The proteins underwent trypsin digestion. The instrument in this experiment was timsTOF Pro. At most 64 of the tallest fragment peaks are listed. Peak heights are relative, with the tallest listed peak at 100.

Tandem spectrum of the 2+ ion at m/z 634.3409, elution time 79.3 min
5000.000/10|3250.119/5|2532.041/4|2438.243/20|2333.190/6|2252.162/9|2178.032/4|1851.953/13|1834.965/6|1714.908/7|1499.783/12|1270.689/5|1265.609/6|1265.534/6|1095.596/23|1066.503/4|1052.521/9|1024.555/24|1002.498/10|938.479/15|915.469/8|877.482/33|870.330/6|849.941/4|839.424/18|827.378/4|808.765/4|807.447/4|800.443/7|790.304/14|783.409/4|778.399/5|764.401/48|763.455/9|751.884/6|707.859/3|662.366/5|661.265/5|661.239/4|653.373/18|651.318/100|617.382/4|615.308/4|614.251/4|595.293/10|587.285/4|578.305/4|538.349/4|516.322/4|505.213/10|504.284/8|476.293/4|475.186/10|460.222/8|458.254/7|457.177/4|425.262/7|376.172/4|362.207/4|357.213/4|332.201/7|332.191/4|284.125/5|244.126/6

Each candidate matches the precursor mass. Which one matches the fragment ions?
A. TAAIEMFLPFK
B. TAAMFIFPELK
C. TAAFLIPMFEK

TAAFLIPMFEK, candidate C. Tally of matched b and y ions: 4 for A, 3 for B and 7 for C.

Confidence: 0.99
Ion assignments:
244.126 b_3
376.172 int(PMF)
504.284 b_5
505.213 int(PMFE)
651.318 y_5
764.401 y_6
877.482 y_7
1024.555 y_8
1095.596 y_9